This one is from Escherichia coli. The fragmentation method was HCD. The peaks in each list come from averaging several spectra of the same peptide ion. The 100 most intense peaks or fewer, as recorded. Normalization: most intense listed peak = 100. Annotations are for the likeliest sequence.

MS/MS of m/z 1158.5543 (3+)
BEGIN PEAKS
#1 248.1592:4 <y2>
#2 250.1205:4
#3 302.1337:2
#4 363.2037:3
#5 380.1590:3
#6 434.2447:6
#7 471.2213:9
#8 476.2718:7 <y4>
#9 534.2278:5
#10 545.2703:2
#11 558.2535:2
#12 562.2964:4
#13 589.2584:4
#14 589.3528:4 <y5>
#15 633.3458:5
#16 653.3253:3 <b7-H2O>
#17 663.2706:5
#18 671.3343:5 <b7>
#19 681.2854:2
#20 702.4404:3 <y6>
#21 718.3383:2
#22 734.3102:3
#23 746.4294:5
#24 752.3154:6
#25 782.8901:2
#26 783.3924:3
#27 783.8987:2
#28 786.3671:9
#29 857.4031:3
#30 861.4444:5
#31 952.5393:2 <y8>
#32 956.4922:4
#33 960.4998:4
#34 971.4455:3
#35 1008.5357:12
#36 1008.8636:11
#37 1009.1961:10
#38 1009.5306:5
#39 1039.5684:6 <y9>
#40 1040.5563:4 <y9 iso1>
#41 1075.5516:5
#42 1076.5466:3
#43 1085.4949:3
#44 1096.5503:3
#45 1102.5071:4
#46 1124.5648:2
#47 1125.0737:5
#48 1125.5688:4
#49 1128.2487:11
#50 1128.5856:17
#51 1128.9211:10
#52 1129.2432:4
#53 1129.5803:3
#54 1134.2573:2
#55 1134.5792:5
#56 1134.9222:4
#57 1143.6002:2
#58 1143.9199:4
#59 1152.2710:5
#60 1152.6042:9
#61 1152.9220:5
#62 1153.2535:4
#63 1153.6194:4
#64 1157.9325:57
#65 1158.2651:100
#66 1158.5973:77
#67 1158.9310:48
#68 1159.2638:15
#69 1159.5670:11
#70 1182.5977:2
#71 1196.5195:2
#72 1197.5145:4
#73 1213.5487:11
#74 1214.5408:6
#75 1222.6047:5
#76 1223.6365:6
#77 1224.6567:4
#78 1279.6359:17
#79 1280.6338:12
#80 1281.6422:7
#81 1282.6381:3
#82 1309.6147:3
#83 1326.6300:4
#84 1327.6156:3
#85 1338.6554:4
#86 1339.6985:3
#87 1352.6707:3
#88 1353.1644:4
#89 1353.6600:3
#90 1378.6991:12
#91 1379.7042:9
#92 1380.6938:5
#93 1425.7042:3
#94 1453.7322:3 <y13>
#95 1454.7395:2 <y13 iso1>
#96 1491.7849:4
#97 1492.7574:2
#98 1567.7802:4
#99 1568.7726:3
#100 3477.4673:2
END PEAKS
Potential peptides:
1. GGLNLTN(+0.98)EELAQTFTEWN(+0.98)N(+0.98)GELSSYLIDITK (likely, 80%)
2. GGLNLTN(+0.98)EELAQ(+0.98)TFTEWNN(+0.98)GELSSYLIDITK (long shot, 5%)
3. anything else (long shot, 15%)
Too few site-determining ions to place the modification firmly.